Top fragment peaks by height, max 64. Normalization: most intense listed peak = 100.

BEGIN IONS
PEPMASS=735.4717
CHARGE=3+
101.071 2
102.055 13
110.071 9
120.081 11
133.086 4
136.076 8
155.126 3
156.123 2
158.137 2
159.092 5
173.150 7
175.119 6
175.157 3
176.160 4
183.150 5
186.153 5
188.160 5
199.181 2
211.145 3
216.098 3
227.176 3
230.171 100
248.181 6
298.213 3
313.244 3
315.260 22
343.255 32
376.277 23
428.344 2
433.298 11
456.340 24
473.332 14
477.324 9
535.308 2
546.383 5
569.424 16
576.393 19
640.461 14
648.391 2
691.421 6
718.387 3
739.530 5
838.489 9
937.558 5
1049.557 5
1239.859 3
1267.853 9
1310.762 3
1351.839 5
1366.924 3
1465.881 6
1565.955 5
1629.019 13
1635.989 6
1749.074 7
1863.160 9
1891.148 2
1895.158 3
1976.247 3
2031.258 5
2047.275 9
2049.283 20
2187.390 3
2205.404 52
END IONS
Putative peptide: (tmt)-ILLAVNGK(tmt)VFDVTK(tmt)
Assignment confidence: secure
Modified residues: a TMT 6/10/11-plex tag on the N-terminus, a TMT 6/10/11-plex tag on K8 and a TMT 6/10/11-plex tag on K14
Matched intensity: 58%
Backbone bonds with an ion: 12 of 13
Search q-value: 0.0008
From protein: Membrane-associated progesterone receptor component 2 (PGRMC2, O15173)
Position in protein: 119-132
Residues whose order the peaks leave open: G7-K8
Interpreted peaks: {"120.081": "imm F", "199.181": "int LL-CO", "227.176": "int LL", "230.171": "intact tag", "298.213": "int LLA", "315.260": "a1", "343.255": "b1", "376.277": "y1", "428.344": "a2", "456.340": "b2", "477.324": "y2", "569.424": "b3", "576.393": "y3", "640.461": "b4", "691.421": "y4", "739.530": "b5", "838.489": "y5", "937.558": "y6", "1239.859": "a8", "1267.853": "b8", "1351.839": "y8", "1366.924": "b9", "1465.881": "y9", "1629.019": "b11", "1635.989": "y11", "1749.074": "y12"}

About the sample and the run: The sample was obtained from Homo sapiens. Experimental condition: strain: iPSC line with NKX2-1 GFP and SFTPC tdTomato reporters; material: iPSC-derived alveolar epithelial type 2 cells; genotype: doxycycline-inducible KRAS G12D in AAVS1; extract: whole proteome; tmt mix: doxycycline vs vehicle. Protease used: trypsin. Spectra were acquired on Q Exactive HF-X. Fragment m/z values are singly charged equivalents where a charge could be assigned, and as recorded otherwise.